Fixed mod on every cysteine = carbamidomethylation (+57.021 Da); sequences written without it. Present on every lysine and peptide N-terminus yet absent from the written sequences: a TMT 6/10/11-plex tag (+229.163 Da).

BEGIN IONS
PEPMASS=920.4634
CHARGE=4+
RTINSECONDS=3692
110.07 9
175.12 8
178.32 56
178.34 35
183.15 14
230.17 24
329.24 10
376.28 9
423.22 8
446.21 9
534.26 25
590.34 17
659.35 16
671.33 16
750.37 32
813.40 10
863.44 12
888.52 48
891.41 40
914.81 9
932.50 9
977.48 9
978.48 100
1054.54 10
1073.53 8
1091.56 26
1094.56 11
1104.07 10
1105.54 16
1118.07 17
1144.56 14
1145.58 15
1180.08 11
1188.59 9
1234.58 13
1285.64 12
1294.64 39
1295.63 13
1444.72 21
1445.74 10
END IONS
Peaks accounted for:
175.12: y1 +R
534.26: y5
671.33: y6 +H
891.41: y8 +GY
446.21: y8++
1105.54: y10 +TL
1234.58: y11 +E
1444.72: y13 +PI
1094.56: y18++
1294.64: y22++
329.24: b1 +V
590.34: b4 +SSS
750.37: b5 +C
863.44: b6 +L
978.48: b7 +D
1091.56: b8 +L
1118.07: b17++
1180.08: y20-NH3++
1285.64: b10-H2O
110.07: Imm-H
230.17: intact tag
Hits:
  VSSSCLDLPDSTEEKGAPIETLGYHSASNR - 99%
Monoisotopic mass: 3677.8249 Da | Precursor mass error: -0.1 ppm | Matched intensity: 60% | From protein: Regulation of nuclear pre-mRNA domain-containing protein 2 (RPRD2, Q5VT52) | Organism: Homo sapiens | Neutral mass: 3677.824 Da | Stretches of unproven order: P9-T12, E13-A17, P18-I19, T21-L22, G23-Y24, S26-N29

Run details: The sample originates from Homo sapiens. The study tests whether reduced nicotinamide mononucleotide (NMNH) raises NAD+ and NADH more strongly than NMN and how it affects glycolysis, the TCA cycle and cell growth. Proteomics of human cultured cells treated with NMNH or control used TMT sixplex labelling, so each run holds a mix of conditions, apparently split into HPLC fractions. Sample details: material: cultured cells. For digestion, trypsin was used. The spectra come from Orbitrap Fusion Lumos, and fragmentation was by HCD.